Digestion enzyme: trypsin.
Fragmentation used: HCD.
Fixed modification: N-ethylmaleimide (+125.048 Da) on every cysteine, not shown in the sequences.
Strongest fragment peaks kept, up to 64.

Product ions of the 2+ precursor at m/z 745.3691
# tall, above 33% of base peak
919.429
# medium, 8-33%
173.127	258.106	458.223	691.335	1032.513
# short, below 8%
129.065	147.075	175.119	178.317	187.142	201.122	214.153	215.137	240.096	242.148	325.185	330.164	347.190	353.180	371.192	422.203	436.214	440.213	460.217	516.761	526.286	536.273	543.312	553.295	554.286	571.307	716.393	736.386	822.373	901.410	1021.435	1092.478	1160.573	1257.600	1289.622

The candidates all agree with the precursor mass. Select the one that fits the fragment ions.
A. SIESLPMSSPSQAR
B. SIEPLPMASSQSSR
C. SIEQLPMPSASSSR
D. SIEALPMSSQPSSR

Option C: SIEQLPMPSASSSR.

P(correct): 99%
Ions assigned: 173.13 -> a2, 175.12 -> y1, 201.12 -> b2, 214.15 -> QL-28 internal, 240.10 -> EQ-18 internal, 242.15 -> QL internal, 258.11 -> EQ internal, 330.16 -> b3, 353.18 -> IEQ-18 internal, 371.19 -> IEQ internal, 436.21 -> y4, 440.21 -> b4-18, 458.22 -> b4, 460.22 -> y9^2, 516.76 -> y10^2, 543.31 -> a5, 553.30 -> b5-18, 554.29 -> b5-17, 571.31 -> b5, 691.34 -> y7, 822.37 -> y8, 901.41 -> y9-18, 919.43 -> y9, 1032.51 -> y10, 1160.57 -> y11, 1289.62 -> y12